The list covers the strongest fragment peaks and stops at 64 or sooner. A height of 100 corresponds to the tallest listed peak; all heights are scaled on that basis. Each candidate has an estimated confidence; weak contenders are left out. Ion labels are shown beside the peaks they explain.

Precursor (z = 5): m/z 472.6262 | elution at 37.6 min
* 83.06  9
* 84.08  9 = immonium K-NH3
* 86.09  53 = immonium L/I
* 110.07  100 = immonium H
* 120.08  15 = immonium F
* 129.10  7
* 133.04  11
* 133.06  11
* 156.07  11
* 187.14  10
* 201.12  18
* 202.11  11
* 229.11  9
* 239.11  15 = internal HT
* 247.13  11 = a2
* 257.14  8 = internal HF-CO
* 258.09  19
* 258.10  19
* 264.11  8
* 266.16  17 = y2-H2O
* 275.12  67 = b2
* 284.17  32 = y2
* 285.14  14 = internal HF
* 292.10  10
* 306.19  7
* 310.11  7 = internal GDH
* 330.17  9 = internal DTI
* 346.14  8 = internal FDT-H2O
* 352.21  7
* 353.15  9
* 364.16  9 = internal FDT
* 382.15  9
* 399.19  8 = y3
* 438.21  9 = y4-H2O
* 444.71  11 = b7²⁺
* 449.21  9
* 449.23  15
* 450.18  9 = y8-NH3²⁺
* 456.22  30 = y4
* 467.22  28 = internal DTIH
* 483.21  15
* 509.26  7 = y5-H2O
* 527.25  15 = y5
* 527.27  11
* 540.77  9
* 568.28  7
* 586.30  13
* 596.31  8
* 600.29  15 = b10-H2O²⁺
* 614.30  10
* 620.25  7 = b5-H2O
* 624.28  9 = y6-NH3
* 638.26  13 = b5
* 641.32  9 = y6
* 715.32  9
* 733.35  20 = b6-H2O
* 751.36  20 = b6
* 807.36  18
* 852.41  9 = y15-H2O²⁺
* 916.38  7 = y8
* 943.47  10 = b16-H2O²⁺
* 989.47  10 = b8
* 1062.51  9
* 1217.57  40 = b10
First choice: HHFDTIHTLDILDC[Carbamidomethyl]NAGDHK
Certainty: 99%
Mods: carbamidomethylation on C14 | Molecular formula: C101H151N31O33S | Monoisotopic mass: 2358.0811 Da | Error: +5.7 ppm | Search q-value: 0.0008 | Order taken from the database: F3-T5, L9-D10, D13-C14, H19-K20

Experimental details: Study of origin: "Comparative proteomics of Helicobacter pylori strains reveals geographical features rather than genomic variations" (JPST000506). Conditions of this sample: organism: Helicobacter pylori. For digestion, trypsin was used.